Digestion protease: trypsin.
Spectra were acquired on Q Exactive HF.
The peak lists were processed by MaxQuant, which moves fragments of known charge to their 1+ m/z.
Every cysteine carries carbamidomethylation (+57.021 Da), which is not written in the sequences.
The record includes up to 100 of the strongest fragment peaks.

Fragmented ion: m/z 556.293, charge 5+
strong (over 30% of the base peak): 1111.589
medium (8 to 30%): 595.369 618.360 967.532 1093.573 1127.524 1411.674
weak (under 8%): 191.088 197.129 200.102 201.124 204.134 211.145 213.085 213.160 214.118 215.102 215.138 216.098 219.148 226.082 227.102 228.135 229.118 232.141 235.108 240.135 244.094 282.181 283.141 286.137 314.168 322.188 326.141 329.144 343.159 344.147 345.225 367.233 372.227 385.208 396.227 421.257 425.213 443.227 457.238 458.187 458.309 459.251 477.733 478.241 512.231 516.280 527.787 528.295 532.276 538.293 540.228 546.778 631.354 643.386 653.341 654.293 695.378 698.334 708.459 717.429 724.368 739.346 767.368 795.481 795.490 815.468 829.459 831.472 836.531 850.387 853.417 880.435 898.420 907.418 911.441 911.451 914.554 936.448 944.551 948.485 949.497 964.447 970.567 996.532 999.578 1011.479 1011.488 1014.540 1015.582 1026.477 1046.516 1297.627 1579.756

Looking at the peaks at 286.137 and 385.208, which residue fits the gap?
Gap: 99.071 | Match: valine (V) | Residue mass: 99.068

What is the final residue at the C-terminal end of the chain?
It is arginine (R).

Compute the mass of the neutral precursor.
2776.429 Da, which is the difference m/z − 1.00728 multiplied by 5.

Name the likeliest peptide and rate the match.
1. VEGVKPLIYAQPANGITDSEHHVFR (prob. 99%)

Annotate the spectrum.
201.124 [a2], 229.118 [b2], 286.137 [b3], 322.188 [y2], 385.208 [b4], 421.257 [y3], 695.378 [y5], 836.531 [b8], 911.451 [y7], 999.578 [b9], 1026.477 [y8], 1127.524 [y9], 1297.627 [y11], 1411.674 [y12], 1579.756 [y14]